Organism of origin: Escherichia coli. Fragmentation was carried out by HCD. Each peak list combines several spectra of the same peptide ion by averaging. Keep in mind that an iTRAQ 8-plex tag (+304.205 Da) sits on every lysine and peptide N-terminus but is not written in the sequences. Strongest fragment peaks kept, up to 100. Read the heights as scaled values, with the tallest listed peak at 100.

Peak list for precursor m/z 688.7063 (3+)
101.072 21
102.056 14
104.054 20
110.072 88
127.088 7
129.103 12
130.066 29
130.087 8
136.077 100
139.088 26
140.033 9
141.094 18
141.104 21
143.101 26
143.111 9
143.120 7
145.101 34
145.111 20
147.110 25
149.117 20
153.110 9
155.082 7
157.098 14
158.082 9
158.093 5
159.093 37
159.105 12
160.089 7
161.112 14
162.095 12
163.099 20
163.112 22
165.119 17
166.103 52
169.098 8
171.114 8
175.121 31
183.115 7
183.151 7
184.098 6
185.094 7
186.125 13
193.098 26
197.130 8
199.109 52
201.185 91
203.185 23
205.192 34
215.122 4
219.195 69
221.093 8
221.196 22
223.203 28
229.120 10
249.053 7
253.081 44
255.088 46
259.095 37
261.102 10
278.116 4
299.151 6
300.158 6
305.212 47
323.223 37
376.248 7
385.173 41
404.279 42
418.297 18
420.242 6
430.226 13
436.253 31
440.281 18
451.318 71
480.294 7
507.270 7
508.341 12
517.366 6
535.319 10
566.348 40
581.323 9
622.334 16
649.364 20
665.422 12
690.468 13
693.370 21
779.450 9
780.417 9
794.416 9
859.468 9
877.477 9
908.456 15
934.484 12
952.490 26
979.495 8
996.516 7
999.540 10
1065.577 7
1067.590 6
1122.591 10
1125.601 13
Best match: MWATTGIGYNVDK
Posterior probability: 99%
PTMs: only the fixed ones
Calculated mass: 2063.0971 Da
Protein's organism: Escherichia coli
Peak labels: 451.318 is y1, 566.348 is y2, 665.422 is y3, 779.450 is y4, 999.540 is y6, 436.253 is b1, 622.334 is b2, 693.370 is b3, 794.416 is b4, 952.490 is b6, 1065.577 is b7, 1122.591 is b8, 934.484 is b6-H2O, 104.054 is imm. M, 136.077 is imm. Y, 159.093 is imm. W, 305.212 is tag ion